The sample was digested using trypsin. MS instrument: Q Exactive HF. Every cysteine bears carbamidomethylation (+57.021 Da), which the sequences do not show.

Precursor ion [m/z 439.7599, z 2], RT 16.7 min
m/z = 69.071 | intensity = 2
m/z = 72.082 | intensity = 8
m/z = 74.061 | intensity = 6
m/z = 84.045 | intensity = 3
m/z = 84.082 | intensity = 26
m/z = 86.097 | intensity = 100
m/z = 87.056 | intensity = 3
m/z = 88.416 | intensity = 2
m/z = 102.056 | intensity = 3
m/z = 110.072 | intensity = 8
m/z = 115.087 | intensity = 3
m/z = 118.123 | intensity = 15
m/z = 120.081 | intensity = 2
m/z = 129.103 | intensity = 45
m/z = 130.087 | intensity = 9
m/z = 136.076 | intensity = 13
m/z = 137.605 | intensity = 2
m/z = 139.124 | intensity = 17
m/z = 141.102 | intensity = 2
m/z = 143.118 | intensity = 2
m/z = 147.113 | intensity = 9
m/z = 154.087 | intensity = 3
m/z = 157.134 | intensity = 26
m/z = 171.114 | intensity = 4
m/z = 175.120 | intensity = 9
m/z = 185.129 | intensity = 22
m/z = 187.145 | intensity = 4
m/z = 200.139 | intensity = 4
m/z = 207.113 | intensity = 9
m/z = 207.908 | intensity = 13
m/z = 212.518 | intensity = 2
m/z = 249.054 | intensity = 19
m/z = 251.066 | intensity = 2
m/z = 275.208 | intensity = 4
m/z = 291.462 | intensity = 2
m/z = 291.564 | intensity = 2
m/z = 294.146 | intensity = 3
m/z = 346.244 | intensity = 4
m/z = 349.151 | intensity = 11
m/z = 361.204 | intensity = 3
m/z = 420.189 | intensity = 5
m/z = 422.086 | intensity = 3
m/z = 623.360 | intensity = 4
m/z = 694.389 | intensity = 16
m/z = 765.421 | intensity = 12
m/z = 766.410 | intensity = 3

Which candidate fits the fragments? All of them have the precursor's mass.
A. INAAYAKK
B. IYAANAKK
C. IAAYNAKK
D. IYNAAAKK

C: IAAYNAKK.

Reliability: 0.99
Fragment matches: {"84.082": "immonium K-NH3", "86.097": "immonium L/I", "87.056": "immonium N", "129.103": "y1-H2O+", "130.087": "y1-NH3+", "136.076": "immonium Y", "147.113": "y1+", "157.134": "a2+", "185.129": "b2+", "200.139": "AK internal", "275.208": "y2+", "346.244": "y3+", "349.151": "AYN internal", "420.189": "AAYN internal", "694.389": "y6+", "765.421": "y7+"}